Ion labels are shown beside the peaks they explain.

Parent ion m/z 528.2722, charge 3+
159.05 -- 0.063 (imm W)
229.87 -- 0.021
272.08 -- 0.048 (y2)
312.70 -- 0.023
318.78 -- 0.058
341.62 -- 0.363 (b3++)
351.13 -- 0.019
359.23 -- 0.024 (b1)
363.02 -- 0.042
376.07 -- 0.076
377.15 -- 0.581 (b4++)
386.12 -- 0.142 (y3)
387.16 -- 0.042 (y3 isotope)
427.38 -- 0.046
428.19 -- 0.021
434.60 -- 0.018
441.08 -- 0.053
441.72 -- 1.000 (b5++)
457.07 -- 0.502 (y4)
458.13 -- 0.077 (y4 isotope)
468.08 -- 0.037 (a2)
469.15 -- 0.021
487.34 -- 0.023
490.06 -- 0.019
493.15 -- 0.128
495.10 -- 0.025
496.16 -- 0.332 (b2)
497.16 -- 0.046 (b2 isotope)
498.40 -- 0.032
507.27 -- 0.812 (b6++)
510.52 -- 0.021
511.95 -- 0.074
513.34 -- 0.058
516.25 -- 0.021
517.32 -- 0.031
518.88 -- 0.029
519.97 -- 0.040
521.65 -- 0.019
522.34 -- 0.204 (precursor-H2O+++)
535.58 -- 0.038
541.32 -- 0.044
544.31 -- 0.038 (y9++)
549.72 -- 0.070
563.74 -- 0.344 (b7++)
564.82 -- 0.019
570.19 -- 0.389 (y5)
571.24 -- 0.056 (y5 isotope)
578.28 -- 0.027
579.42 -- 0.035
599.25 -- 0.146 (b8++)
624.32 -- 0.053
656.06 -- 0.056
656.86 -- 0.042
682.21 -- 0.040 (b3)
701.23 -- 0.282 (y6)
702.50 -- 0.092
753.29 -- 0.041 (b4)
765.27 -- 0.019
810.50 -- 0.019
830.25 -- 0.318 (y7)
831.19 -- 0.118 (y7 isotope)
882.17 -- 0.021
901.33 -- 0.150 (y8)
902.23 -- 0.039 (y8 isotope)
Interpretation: (+229.16)-EHWAEMLANPR [secure, 99%]
Molecular formula: C67[13C]4H108N19[15N]O19S
Precursor error: +1.4 ppm
Cleavages seen: 9 of 10
Order taken from the database: P10-R11

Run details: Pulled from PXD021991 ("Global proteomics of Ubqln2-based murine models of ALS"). The study covers Homo sapiens and Mus musculus. Sample conditions: material: hippocampus; tmt channels: Ubqln2 knockout and wild type littermates mixed; method: TMT10-plex SPS-MS3, Orbitrap Fusion; fraction: 9. Cleavage enzyme: trypsin. Dissociation method: CID. Fragment masses are of low resolution, good to about 0.5 m/z.